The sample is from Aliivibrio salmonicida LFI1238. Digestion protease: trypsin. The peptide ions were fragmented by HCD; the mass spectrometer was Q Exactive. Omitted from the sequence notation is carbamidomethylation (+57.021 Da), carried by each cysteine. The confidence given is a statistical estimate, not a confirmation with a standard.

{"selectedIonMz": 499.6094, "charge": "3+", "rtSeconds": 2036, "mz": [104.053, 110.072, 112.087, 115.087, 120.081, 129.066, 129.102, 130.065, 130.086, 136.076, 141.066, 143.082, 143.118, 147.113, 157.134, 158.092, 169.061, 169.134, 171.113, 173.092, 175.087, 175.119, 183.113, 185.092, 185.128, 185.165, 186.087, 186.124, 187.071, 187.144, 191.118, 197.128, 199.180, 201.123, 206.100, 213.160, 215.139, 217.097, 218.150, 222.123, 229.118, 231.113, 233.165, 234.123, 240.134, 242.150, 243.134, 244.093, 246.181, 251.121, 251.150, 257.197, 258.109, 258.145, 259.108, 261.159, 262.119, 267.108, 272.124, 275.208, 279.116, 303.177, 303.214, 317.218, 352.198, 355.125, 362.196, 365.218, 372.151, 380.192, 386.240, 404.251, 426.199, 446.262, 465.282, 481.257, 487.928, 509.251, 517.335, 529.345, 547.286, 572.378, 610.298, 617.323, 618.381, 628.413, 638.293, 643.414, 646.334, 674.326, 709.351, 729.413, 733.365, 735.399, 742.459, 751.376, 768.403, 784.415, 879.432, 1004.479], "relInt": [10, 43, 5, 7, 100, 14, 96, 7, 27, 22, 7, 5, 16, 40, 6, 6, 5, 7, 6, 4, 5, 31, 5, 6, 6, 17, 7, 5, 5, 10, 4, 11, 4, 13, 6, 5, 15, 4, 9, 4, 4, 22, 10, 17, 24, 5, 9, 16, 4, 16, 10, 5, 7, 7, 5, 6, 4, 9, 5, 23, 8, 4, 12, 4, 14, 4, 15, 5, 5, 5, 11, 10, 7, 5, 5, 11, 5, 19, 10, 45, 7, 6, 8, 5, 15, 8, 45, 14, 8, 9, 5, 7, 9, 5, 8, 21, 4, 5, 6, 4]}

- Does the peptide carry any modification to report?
  Yes, list cyclisation to pyroglutamate on the N-terminus.

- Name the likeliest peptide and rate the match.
  [Gln->pyro-Glu]-QFLHEIQTLEKK
Reliability: very high
Alternative assignments: nothing close

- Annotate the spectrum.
  147.11: y1+, 275.21: y2+, 404.25: y3+, 517.34: y4+, 618.38: y5+, 259.11: b2+, 509.25: b4+, 638.29: b5+, 751.38: b6+, 879.43: b7+, 547.29: b9++, 129.10: y1-H2O+, 130.09: y1-NH3+, 257.20: y2-H2O+, 386.24: y3-H2O+, 729.41: y6-NH3+, 733.37: b6-H2O+, 231.11: a2+, 481.26: a4+, 610.30: a5+, 380.19: int. LHE, 110.07: imm H, 120.08: imm F
Further peaks fit a co-eluting peptide: AGDIAAAIGLK (2+, m/z 500.30): 129.07: b2+, 244.09: b3+, 317.22: y3+, 572.38: y6+, 643.41: y7+